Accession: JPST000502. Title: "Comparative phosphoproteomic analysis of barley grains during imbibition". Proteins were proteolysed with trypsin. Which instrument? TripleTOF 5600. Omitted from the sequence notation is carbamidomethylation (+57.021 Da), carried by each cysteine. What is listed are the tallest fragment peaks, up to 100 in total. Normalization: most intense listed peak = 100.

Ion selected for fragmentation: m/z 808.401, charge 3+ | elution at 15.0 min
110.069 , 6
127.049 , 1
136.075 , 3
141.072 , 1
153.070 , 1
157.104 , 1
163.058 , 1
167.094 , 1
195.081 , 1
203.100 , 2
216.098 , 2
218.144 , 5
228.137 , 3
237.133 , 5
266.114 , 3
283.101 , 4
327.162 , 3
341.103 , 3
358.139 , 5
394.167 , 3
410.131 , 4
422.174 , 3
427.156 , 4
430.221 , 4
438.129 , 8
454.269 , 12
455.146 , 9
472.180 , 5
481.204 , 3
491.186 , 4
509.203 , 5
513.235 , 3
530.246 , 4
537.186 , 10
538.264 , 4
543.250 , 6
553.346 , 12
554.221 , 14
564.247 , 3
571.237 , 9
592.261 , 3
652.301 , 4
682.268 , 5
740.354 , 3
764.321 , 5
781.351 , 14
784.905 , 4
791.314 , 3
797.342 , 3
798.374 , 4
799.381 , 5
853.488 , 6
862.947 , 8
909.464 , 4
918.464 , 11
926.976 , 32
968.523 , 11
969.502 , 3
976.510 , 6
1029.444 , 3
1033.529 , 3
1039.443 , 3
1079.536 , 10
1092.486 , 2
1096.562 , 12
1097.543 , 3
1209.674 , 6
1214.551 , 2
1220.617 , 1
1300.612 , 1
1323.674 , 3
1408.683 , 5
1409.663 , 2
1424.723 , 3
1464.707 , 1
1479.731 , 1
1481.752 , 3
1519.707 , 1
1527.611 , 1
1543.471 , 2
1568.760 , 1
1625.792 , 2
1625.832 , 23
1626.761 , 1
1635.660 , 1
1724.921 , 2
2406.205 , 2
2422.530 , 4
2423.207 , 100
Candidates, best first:
1. GDANNVQVGSGTNIQDNSVVHVAK - 99%
PTMs: none; Elemental formula: C99H163N33O38; Theoretical neutral mass: 2422.1837 Da; Measured neutral mass: 2422.181 Da
Peak assignments: 926.976 y18(2+), 1625.832 y16, 781.351 b8-17, 554.221 b6-17, 553.346 y5, 1096.562 y10, 454.269 y4, 918.464 y18-17(2+), 968.523 y9, 1079.536 y10-17, 455.146 b5-17, 571.237 b6, 862.947 y17(2+), 853.488 y8, 110.069 imm H, 1209.674 y11, 543.250 a6, 976.510 y19(2+), 682.268 b7-17, 472.180 b5, 358.139 b4, 237.133 int(VH), 798.374 b8, 784.905 y15(2+), 341.103 b4-17, 1033.529 y20(2+), 1424.723 y13, 1481.752 y14, 216.098 a3, 1214.551 b13, 1724.921 y17